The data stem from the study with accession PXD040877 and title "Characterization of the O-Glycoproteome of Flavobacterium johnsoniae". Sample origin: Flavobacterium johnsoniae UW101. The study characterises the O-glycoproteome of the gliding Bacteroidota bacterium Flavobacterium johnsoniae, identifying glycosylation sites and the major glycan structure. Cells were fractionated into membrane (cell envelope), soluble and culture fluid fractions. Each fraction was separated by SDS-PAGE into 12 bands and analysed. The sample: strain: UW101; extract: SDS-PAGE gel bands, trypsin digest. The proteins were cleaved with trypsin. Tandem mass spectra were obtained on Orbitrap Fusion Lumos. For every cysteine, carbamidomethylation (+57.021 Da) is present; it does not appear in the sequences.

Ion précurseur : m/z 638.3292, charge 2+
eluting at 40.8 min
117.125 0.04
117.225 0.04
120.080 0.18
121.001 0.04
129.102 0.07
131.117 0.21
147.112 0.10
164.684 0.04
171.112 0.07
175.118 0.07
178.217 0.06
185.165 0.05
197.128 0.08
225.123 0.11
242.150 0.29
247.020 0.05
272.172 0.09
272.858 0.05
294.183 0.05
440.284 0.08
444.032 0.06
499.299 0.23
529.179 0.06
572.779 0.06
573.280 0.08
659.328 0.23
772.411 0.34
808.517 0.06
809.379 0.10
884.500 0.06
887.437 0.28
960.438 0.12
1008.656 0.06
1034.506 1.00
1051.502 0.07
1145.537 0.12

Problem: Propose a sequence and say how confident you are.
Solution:
1. IQFDICPNIR (0.99)

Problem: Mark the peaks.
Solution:
y8 1034.506
y6 772.411
b2 242.150
y7 887.437
y4 499.299
y5 659.328
F immonium 120.080
y9-NH3 1145.537
b2-NH3 225.123
y9-H2O^2 13C 573.280
y1 175.118
y9-H2O^2 572.779

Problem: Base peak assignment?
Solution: Peak at m/z 1034.506, assigned y8: the last 8 residues (FDICPNIR), charge 1+.

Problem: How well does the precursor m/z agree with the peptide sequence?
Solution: Against the calculated m/z of 638.3293, the error is -0.2 ppm.

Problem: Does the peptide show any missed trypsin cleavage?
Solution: Zero.

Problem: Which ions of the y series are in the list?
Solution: y1, y4, y5, y6, y7 and y8.